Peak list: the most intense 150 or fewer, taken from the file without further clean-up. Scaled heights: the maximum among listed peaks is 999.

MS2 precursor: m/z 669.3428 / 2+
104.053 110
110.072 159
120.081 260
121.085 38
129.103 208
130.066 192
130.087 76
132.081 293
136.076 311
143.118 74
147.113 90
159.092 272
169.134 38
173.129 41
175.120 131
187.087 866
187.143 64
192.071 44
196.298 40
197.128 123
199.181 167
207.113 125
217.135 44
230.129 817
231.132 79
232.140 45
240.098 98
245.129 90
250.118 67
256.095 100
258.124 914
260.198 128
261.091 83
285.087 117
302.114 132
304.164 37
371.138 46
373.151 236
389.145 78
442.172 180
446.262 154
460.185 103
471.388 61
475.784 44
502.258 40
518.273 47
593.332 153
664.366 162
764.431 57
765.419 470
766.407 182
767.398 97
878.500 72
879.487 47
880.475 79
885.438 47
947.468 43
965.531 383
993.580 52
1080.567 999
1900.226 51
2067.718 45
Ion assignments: 147.11 -> y1, 260.20 -> y2, 446.26 -> y4, 593.33 -> y5, 664.37 -> y6, 765.42 -> y7, 878.50 -> y8, 965.53 -> y9, 1080.57 -> y10, 258.12 -> b2, 373.15 -> b3, 460.19 -> b4, 129.10 -> y1-H2O, 130.09 -> y1-NH3, 442.17 -> b4-H2O, 230.13 -> a2, 302.11 -> internal-WD, 371.14 -> internal-WDS-H2O, 389.15 -> internal-WDS, 120.08 -> immonium F, 159.09 -> immonium W, 121.09 -> immonium F isotope, 231.13 -> a2 isotope
Likeliest peptide: AWDSITAFGQ(deam)LK (98%)
Monoisotopic mass: 1336.6663 Da
Precursor error: +3.5 ppm
Share of listed intensity explained: 58%
Organism: Bacillus subtilis
Stretches of unproven order: A1-W2, G9-Q10

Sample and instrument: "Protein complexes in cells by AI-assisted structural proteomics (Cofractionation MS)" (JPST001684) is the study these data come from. Sampled organism(s): Bacillus subtilis subsp. subtilis str. 168. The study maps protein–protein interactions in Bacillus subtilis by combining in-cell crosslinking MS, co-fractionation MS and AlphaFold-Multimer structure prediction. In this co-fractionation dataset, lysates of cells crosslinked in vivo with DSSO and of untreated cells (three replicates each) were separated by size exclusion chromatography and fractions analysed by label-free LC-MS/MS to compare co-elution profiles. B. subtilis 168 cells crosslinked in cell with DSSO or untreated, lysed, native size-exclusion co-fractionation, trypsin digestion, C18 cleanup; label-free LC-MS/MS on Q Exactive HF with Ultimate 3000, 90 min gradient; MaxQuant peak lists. The sample: strain: 168. For digestion, trypsin was used.